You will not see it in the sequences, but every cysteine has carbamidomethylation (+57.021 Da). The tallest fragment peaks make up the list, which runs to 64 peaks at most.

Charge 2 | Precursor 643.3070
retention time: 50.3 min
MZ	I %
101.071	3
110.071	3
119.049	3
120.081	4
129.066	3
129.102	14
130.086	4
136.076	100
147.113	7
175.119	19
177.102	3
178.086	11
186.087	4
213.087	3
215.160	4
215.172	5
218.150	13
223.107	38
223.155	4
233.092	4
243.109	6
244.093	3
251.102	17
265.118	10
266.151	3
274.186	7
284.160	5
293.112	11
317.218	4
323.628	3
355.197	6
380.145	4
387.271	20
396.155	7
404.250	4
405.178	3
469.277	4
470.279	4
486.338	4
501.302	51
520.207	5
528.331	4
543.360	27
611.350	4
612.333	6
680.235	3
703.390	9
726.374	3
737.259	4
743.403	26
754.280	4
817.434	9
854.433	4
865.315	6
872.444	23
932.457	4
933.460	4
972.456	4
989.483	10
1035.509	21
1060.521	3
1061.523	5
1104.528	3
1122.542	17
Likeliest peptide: YSYENQPAVSK (confident, 99%)
Mods: none; Formula: C57H84N14O20; Theoretical neutral mass: 1284.5986 Da; Error: +0.6 ppm; Intensity explained: 63%; Cleavages seen: 7 of 10; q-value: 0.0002; Stretches of unproven order: N5-Q6, A8-S10
What each peak is: 101.07 is Q immonium; 129.10 is y1-H2O; 130.09 is y1-NH3; 136.08 is Y immonium; 147.11 is y1; 223.11 is a2; 233.09 is b2-H2O; 243.11 is NQ internal; 244.09 is EN internal; 251.10 is b2; 265.12 is YE-CO internal; 293.11 is YE internal; 355.20 is PAVS internal; 380.15 is SYE internal; 396.16 is b3-H2O; 404.25 is y4; 501.30 is y5; 611.35 is y6-H2O; 612.33 is y6-NH3; 726.37 is y7-NH3; 743.40 is y7; 854.43 is y8-H2O; 872.44 is y8; 1035.51 is y9; 1104.53 is y10-H2O; 1122.54 is y10

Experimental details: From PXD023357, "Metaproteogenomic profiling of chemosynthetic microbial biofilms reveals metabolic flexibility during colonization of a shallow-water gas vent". Protease: trypsin.